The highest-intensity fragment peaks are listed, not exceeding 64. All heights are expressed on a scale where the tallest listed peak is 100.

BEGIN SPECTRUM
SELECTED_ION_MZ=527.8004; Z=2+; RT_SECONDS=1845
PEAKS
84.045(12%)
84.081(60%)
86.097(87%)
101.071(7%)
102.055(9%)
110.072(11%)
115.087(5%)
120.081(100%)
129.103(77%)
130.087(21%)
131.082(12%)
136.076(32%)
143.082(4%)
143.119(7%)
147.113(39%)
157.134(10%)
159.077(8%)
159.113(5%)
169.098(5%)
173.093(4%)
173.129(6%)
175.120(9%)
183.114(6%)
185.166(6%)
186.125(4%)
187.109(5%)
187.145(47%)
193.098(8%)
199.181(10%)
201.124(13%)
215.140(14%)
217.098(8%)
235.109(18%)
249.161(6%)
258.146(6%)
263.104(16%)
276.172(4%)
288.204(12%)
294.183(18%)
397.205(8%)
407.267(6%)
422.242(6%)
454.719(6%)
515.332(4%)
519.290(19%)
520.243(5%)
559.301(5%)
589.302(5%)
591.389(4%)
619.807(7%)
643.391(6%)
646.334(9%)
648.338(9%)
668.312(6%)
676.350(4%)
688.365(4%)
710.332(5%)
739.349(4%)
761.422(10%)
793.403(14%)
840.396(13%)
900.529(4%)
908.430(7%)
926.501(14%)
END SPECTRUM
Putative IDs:
1. KGYDAILFK (0.99)
Modifications: none
Elemental formula: C51H79N11O13
Calculated monoisotopic mass: 1053.5859 Da
Precursor mass error: +0.3 ppm
Backbone bonds with an ion: 6 of 8
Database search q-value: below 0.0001
Observed mass: 1053.586 Da
Annotation: y(1) +K 147.113, y(2) +F 294.183, y(3) +L 407.267, y(5) +AI 591.389, y(8) +GYD 926.501, b(2) +KG 186.125, b(6) 648.338, b(7) +L 761.422, y(1)-H2O 129.103, y(1)-NH3 130.087, y(2)-H2O 276.172, b(2)-NH3 169.098, p-NH3++ 519.290, imm K-NH3 84.081, imm L/I 86.097, imm F 120.081, imm Y 136.076
Apparently also in the isolation window: FDFSHFQK [z=2] - b(2) 263.104, y(3) 422.242, y(4) 559.301, y(5) 646.334, y(6) 793.403, y(7) 908.430

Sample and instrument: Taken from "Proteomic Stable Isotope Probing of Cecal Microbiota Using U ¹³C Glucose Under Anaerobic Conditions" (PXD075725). Protein digestion was performed with trypsin. Measured on Orbitrap Fusion Lumos (HCD).